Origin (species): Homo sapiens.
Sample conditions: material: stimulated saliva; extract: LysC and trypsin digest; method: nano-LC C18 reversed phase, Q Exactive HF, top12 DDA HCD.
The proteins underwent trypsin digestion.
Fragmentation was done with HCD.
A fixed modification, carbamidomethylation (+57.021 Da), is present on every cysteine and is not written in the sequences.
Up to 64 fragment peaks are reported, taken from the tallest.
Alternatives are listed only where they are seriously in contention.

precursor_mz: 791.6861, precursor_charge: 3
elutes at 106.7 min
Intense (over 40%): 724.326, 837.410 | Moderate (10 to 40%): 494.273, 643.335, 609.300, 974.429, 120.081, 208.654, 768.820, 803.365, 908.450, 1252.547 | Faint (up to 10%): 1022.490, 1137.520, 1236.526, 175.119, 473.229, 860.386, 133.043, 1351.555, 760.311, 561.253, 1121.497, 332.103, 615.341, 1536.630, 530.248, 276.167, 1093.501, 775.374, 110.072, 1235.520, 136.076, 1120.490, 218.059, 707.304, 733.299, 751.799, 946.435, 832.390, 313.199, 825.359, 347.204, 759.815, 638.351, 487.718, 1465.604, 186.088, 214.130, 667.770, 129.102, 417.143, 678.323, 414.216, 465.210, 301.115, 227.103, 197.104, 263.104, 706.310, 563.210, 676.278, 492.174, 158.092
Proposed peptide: GRVCGLCGNFDDNAIN(+0.98)DFATR (99%)
Formula: C97H149N31O35S2 | Calculated monoisotopic mass: 2372.0274 Da | Mass error: +3.8 ppm | Explained intensity: 93% | Cleavages seen: 19 of 20 | Taxon: Homo sapiens | Residues whose order the peaks leave open: G1-R2
Explained peaks: 175.119 (y(1)), 276.167 (y(2)), 347.204 (y(3)), 494.273 (y(4)), 609.300 (y(5)), 724.326 (y(6)), 837.410 (y(7)), 908.450 (y(8)), 1022.490 (y(9)), 1137.520 (y(10)), 1252.547 (y(11)), 214.130 (b(2)), 313.199 (b(3)), 473.229 (b(4)), 530.248 (b(5)), 643.335 (b(6)), 803.365 (b(7)), 860.386 (b(8)), 974.429 (b(9)), 487.718 (b(9)²⁺), 1121.497 (b(10)), 561.253 (b(10)²⁺), 1236.526 (b(11)), 1351.555 (b(12)), 676.278 (b(12)²⁺), 1465.604 (b(13)), 733.299 (b(13)²⁺), 1536.630 (b(14)), 768.820 (b(14)²⁺), 825.359 (b(15)²⁺), 158.092 (y(1)-NH3), 706.310 (y(6)-H2O), 707.304 (y(6)-NH3), 1120.490 (y(10)-NH3), 1235.520 (y(11)-NH3), 197.104 (b(2)-NH3), 667.770 (b(12)-NH3²⁺), 759.815 (b(14)-H2O²⁺), 760.311 (b(14)-NH3²⁺), 615.341 (a(6)), 775.374 (a(7)), 832.390 (a(8)), 946.435 (a(9)), 1093.501 (a(10)), 186.088 (NA internal), 218.059 (CG internal), 263.104 (FD internal), 301.115 (DNA internal), 332.103 (CGN internal), 492.174 (NFDD internal), 120.081 (Imm-F), 133.043 (Imm-C(cam))